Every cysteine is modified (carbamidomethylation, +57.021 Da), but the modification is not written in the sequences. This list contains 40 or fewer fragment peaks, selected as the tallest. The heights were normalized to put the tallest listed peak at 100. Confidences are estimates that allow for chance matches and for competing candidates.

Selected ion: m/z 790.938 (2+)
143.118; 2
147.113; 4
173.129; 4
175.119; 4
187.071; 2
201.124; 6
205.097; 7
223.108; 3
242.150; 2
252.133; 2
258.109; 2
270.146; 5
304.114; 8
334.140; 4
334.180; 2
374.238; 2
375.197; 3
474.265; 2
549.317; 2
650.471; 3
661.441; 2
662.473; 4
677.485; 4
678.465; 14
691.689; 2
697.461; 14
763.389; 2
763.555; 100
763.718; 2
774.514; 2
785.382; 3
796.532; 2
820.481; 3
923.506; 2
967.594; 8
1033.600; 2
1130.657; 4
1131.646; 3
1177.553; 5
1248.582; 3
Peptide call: LSSYYGNVPLIQVK (0.99)
PTMs: none
Chemical formula: C74H117N17O21
Calculated monoisotopic mass: 1579.8610 Da
Bonds covered: 7 of 13
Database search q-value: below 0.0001
Source protein: Putative pre-mRNA-splicing factor ATP-dependent RNA helicase DHX32 (DHX32, A7MBI4)
Location: 225-238
Taxon: Bos taurus
Residues the ladder does not order: L1-S2, S3-Y4, G6-N7, P9-I11, Q12-V13
Peak labels:
143.118; 2 "unknown"
147.113; 4 "y1"
173.129; 4 "a2"
175.119; 4 "unknown"
187.071; 2 "unknown"
201.124; 6 "b2"
205.097; 7 "unknown"
223.108; 3 "unknown"
242.150; 2 "unknown"
252.133; 2 "unknown"
258.109; 2 "unknown"
270.146; 5 "b3-H2O"
304.114; 8 "unknown"
334.140; 4 "unknown"
334.180; 2 "unknown"
374.238; 2 "y3"
375.197; 3 "unknown"
474.265; 2 "unknown"
549.317; 2 "unknown"
650.471; 3 "unknown"
661.441; 2 "unknown"
662.473; 4 "unknown"
677.485; 4 "unknown"
678.465; 14 "unknown"
691.689; 2 "unknown"
697.461; 14 "y6"
763.389; 2 "unknown"
763.555; 100 "unknown"
763.718; 2 "unknown"
774.514; 2 "unknown"
785.382; 3 "unknown"
796.532; 2 "y7"
820.481; 3 "unknown"
923.506; 2 "unknown"
967.594; 8 "y9"
1033.600; 2 "unknown"
1130.657; 4 "y10"
1131.646; 3 "unknown"
1177.553; 5 "unknown"
1248.582; 3 "unknown"
Another precursor seems to contribute: GLQHLYALVLVNNK, charge 2, m/z 791.46; its peaks: y3 375.197 | y4 474.265 | b5 549.317 | y9 1033.600

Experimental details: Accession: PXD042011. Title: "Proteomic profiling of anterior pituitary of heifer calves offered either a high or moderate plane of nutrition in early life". Material from Bos taurus was analysed. Conditions of this sample: material: anterior pituitary; time: 21 weeks of age. Digestion: trypsin. Setup: Q Exactive HF, HCD.